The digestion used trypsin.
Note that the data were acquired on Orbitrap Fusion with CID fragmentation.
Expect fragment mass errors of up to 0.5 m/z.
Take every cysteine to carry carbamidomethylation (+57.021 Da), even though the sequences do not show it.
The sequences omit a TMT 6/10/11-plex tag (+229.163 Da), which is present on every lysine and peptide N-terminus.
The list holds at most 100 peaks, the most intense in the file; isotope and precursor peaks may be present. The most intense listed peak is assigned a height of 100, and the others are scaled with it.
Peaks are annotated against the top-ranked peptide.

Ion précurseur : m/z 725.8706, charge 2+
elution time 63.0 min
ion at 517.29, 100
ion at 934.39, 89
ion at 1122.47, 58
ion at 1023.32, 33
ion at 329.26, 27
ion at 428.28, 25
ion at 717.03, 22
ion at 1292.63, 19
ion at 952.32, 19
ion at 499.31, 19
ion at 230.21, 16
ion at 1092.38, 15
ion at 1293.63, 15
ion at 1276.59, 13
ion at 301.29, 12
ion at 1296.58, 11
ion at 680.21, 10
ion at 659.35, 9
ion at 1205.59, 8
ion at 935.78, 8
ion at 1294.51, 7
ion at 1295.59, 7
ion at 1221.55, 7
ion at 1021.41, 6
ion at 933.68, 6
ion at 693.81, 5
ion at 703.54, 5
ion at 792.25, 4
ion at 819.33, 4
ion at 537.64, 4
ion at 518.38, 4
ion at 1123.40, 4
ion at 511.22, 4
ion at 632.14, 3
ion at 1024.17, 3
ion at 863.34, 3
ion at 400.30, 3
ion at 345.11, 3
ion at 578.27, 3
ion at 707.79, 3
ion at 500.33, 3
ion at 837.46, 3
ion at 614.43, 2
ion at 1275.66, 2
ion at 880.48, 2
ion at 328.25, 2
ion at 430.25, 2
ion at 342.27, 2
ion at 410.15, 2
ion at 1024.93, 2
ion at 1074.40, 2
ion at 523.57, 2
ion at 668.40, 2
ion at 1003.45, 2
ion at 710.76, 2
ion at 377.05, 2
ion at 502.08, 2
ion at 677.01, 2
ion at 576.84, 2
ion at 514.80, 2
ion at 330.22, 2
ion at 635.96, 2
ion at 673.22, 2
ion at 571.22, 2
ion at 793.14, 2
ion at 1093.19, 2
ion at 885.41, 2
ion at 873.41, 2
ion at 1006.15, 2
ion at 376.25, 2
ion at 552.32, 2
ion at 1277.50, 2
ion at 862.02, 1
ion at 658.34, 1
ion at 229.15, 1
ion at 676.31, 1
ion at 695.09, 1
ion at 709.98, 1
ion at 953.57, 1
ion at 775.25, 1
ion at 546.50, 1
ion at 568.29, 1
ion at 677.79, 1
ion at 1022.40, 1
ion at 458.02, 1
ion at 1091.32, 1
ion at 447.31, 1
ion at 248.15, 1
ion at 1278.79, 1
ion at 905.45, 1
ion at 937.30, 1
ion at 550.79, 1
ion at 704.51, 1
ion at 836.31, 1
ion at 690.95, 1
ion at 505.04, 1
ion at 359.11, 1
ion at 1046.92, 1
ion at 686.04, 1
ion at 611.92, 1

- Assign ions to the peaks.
  a1 301.29
b1 329.26
y3-NH3 342.27
a2 400.30
b2 428.28
y4 430.25
b3 499.31
y5 517.29
y5 isotope 518.38
y6-H2O 614.43
b4 659.35
parent-H2O^2+ 717.03
y7 792.25
y7 isotope 793.14
b5 819.33
b6 934.39
y8 952.32
b7-H2O 1003.45
b7 1021.41
b7 isotope 1022.40
y9 1023.32
y9 isotope 1024.17
b8-H2O 1074.40
b8 1092.38
b8 isotope 1093.19
y10 1122.47
y10 isotope 1123.40
b9 1205.59
b10 1276.59
b10 isotope 1277.50

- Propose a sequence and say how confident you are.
  VVACCDSAIAR [almost certain]

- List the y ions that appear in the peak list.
  y4, y5, y7, y8, y9 and y10.

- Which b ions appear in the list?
  b1, b2, b3, b4, b5, b6, b7, b8, b9 and b10.